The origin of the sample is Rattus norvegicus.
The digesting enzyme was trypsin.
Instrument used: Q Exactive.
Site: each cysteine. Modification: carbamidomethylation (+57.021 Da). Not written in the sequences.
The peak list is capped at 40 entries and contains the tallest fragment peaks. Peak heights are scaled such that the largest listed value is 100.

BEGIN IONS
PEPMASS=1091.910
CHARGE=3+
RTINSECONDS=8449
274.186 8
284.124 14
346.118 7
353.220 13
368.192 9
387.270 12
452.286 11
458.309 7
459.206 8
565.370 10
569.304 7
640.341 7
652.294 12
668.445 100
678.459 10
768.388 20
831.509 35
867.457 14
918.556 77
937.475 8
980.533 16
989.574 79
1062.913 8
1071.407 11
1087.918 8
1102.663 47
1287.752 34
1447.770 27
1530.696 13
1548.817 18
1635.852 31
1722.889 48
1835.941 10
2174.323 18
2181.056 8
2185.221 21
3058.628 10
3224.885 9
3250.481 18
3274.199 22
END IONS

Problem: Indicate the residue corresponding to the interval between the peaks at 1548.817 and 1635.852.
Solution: gap=87.035; residue=serine (S); residue mass=87.032

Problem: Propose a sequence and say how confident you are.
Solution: DSVNPGVVVLLGCGALSSTCGQLASYPLALVR, strong

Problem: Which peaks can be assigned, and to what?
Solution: {"y2+": 274.19, "b3-H2O+": 284.12, "internal CGQ": 346.12, "internal PGVV": 353.22, "internal VNPG": 368.19, "y3+": 387.27, "internal PGVVV": 452.29, "y4+": 458.31, "internal PGVVVL": 565.37, "b7-NH3+": 652.29, "y6+": 668.45, "b8+": 768.39, "y7+": 831.51, "b9+": 867.46, "b10+": 980.53, "y9+": 989.57, "y10+": 1102.66, "y12+": 1287.75, "y13+": 1447.77, "y14+": 1548.82, "y15+": 1635.85, "y16+": 1722.89, "y17+": 1835.94, "y21+": 2181.06}

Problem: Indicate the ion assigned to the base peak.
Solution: m/z 668.445 represents y6+, namely the last 6 residues (PLALVR), charge 1+.